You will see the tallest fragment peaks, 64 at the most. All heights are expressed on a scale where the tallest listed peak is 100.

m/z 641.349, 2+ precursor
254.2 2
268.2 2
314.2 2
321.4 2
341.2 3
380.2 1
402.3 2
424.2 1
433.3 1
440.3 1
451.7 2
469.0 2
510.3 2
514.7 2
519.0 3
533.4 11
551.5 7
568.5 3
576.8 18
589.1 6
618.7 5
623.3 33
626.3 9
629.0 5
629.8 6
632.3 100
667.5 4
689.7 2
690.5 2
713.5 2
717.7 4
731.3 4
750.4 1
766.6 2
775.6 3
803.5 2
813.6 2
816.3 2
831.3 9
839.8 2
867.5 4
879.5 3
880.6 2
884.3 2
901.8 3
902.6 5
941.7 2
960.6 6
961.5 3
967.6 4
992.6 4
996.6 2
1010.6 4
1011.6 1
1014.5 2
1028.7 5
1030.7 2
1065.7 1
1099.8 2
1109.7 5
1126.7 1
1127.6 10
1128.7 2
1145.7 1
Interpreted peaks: precursor-H2O(2+) (632.3) | y10(2+) (576.8) | y9(2+) or y5-H2O (533.4) | b10 (1127.6) | y7 (831.3) | y5 (551.5) | b9 (1028.7) | y8 (902.6) | b10-H2O (1109.7) | b9-H2O (1010.6) | y6 (717.7) | b6 (731.3) | y3 (341.2) | b8 (941.7) | y7-H2O (813.6) | b6-H2O (713.5) | b10 M+1 (1128.7)
Match: ESYANR(+10.01)PLSVK(+8.01) - near certain
Modified residues: a heavy SILAC label on R6 and a heavy SILAC label on K11
Elemental formula: C43[13C]12H90N10[15N]6O18
Theoretical neutral mass: 1280.6844 Da
Cleavages seen: 8 of 10
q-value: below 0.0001
Neutral mass: 1280.683 Da
Residues the ladder does not order: S2-Y3, P7-L8

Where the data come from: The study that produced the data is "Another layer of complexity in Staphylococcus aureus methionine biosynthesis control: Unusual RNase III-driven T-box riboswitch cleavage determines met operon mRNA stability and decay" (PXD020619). The sample derives from Staphylococcus aureus subsp. aureus str. Newman. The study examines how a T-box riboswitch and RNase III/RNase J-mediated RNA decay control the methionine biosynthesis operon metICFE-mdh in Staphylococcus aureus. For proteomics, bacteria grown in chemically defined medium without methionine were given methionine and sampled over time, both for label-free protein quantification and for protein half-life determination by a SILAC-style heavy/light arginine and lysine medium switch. Conditions of this sample: strain: Newman; material: cells; medium: chemically defined medium without methionine; treatment: methionine addition after methionine deprivation; dose: 10 mM methionine. Protease used: trypsin. MS2 resolution: low (0.5 m/z tolerance).